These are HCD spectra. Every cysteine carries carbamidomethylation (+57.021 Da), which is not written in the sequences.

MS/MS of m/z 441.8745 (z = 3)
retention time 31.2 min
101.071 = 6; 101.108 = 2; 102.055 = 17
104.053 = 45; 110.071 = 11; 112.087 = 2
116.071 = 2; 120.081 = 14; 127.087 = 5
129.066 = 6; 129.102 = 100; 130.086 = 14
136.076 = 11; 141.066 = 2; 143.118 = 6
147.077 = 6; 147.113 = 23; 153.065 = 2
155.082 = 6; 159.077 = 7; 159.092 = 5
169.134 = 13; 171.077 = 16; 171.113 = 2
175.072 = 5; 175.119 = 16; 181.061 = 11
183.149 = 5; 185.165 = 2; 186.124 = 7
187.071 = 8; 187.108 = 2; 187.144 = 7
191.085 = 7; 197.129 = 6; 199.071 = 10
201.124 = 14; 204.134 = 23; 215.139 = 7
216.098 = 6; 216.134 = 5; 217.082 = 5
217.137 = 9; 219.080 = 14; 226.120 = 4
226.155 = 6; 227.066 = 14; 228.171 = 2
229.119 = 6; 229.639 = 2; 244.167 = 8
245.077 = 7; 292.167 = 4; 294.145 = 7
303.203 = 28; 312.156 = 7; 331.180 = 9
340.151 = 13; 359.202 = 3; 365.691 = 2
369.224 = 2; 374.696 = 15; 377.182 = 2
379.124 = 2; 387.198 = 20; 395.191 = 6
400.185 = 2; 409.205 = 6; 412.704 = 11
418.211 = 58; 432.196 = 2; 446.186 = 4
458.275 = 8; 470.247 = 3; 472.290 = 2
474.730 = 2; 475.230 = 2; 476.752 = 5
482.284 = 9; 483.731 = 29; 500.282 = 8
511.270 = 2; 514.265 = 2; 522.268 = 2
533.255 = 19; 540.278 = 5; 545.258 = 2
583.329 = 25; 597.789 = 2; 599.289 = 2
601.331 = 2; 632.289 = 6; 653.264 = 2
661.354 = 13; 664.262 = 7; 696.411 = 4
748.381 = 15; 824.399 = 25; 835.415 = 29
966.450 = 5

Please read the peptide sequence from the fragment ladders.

Precursor at m/z 441.8745 and 3+, hence neutral mass 1322.602 Da.

y ladder from the C-terminus, baseline water + proton = 19.018:
y1 147.113: +128.095 = K
y2 204.134: +57.021 = G
y3 303.203: +99.069 = V
y5 533.255: +230.052 = maybe D + D
y6 661.354: +128.099 = K
y7 748.381: +87.027 = S
y8 835.415: +87.034 = S
y9 966.450: +131.035 = M
Whole peptide (MH+) minus the last y ion: 357.16 = residues left unassigned

Putting the steps together: [357.16]MSSK[230.052]VGK. This is not a full sequence.

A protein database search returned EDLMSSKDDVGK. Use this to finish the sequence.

357.16 Da is EDL, whose residues add up to 357.154.
230.052 Da is DD, whose residues add up to 230.054.
Total: 1322.602 Da calculated, 1322.602 Da from the precursor.

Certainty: confident, 99%
Ion assignments: immonium K = 101.11; a1 = 102.06; immonium M = 104.05; y1-H2O = 129.10; y1-NH3 = 130.09; internal SS-CO = 147.08; y1 = 147.11; internal SS = 175.07; y2-H2O = 186.12; y2-NH3 = 187.11; internal MS-CO = 191.09; internal DL-CO = 201.12; y2 = 204.13; internal SK = 216.13; a2 = 217.08; internal MS = 219.08; b2-H2O = 227.07; internal DL = 229.12; b2 = 245.08; y3 = 303.20; y6^2+ = 331.18; b3-H2O = 340.15; y7-H2O^2+ = 365.69; y7^2+ = 374.70; y8-H2O^2+ = 409.21; y8^2+ = 418.21; internal SKDD = 446.19; y9-H2O^2+ = 474.73; y9-H2O^2+ 13C = 475.23; y9^2+ = 483.73; y5 = 533.26; y10^2+ = 540.28; y11^2+ = 597.79; y6 = 661.35; y7 = 748.38; y8 = 835.42; y9 = 966.45